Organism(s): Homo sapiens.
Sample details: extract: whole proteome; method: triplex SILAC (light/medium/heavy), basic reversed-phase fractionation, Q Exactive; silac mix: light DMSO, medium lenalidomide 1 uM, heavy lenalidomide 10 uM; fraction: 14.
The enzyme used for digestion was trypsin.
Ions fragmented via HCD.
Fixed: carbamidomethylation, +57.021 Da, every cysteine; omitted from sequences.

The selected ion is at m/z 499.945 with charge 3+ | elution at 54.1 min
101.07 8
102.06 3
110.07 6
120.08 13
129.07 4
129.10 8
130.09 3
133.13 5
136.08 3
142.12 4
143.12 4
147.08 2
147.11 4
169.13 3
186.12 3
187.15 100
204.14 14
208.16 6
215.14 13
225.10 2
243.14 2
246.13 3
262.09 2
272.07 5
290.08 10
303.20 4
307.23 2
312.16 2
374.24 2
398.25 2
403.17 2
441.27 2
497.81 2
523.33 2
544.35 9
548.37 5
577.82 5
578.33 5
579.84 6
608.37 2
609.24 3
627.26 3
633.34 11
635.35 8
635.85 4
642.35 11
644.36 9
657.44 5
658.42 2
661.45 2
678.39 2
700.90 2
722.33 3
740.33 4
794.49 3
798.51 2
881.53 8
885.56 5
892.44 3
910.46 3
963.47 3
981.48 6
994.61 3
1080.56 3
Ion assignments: y1+ 147.11, y2+ 204.14, y3+ 303.20, y4+ 374.24, y6+ 544.35, y7+ 657.44, y8+ 794.49, y9+ 881.53, y9++ 441.27, y10+ 994.61, y10++ 497.81, y11++ 577.82, y12++ 642.35, b2+ 215.14, y1-H2O+ 129.10, y1-NH3+ 130.09, y2-H2O+ 186.12, y12-H2O++ 633.34, a2+ 187.15, internal SH 225.10, internal IE 243.14, internal EC-CO 262.09, internal EC-H2O 272.07, internal EC 290.08, internal IEC 403.17, imm(E) 102.06, imm(H) 110.07, y11++ isotope 578.33
Proposed sequence: TIECISHIGLAVGK (prob. 0.99)
PTMs: only the fixed ones
Formula: C65H112N18O20S
Bonds covered: 11 of 13
Protein: Ran-binding protein 6 (RANBP6, O60518)
Protein positions: 565-578
Species: Homo sapiens